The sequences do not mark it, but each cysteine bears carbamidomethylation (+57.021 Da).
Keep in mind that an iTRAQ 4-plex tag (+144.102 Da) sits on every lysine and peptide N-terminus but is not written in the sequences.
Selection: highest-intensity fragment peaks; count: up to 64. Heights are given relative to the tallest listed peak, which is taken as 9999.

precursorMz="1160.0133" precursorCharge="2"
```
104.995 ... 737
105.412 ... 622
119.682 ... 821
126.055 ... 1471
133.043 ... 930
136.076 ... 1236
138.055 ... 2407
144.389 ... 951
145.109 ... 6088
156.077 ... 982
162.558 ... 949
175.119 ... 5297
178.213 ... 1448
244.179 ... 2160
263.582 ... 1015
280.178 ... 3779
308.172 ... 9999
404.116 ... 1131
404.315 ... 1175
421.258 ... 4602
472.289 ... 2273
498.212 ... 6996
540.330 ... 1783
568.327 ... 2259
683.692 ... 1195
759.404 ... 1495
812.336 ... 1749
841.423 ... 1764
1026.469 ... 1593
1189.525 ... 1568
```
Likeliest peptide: YIFEGSCEYTLAQDYCR
Probability correct: 99%
Calculated monoisotopic mass: 2318.0106 Da | Precursor error: +0.6 ppm | Cleavages seen: 9 of 16 | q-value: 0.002
Marked peaks:
```
104.995 ... 737 unknown
105.412 ... 622 unknown
119.682 ... 821 unknown
126.055 ... 1471 unknown
133.043 ... 930 imm(C(cam))
136.076 ... 1236 imm(Y)
138.055 ... 2407 unknown
144.389 ... 951 unknown
145.109 ... 6088 tag ion
156.077 ... 982 unknown
162.558 ... 949 unknown
175.119 ... 5297 y1
178.213 ... 1448 unknown
244.179 ... 2160 unknown
263.582 ... 1015 unknown
280.178 ... 3779 a1
308.172 ... 9999 b1
404.116 ... 1131 unknown
404.315 ... 1175 unknown
421.258 ... 4602 b2
472.289 ... 2273 unknown
498.212 ... 6996 y3
540.330 ... 1783 a3
568.327 ... 2259 b3
683.692 ... 1195 unknown
759.404 ... 1495 unknown
812.336 ... 1749 y6
841.423 ... 1764 b6
1026.469 ... 1593 y8
1189.525 ... 1568 y9
```

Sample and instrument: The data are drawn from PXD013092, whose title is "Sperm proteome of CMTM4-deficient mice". The sample under study is from Mus musculus. Sample details: material: sperm; itraq mix: Cmtm4 knockout and wild type. Digested with trypsin. Acquired on Q Exactive.